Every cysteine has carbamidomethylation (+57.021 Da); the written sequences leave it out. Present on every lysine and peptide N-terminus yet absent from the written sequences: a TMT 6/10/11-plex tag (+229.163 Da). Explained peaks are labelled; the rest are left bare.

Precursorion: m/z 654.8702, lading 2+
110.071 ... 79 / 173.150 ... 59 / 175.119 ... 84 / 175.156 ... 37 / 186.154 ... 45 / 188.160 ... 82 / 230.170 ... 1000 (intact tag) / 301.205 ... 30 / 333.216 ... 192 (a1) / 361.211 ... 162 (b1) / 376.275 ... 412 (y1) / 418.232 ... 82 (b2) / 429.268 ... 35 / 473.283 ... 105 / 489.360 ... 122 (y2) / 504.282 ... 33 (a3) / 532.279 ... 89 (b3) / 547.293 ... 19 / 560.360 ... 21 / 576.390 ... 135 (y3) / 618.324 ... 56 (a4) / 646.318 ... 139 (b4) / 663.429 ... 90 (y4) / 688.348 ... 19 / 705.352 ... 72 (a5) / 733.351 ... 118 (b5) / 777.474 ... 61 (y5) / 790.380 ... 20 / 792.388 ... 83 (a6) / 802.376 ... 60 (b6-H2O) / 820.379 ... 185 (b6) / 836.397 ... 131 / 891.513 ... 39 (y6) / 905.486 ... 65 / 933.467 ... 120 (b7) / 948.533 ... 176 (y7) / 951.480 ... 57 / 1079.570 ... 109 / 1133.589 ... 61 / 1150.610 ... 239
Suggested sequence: MGNNSSIK
ID confidence: confident
Lower-ranked matches: -
PTMs: only the fixed ones; Formula: C49[13C]8H99N13[15N]2O17S; Theoretical neutral mass: 1307.7273 Da; Precursor error: -1.1 ppm; Explained intensity: 73%; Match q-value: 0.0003; Protein's organism: Homo sapiens; Observed mass: 1307.726 Da

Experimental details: Species of origin: Homo sapiens. Enzyme used for proteolysis: trypsin.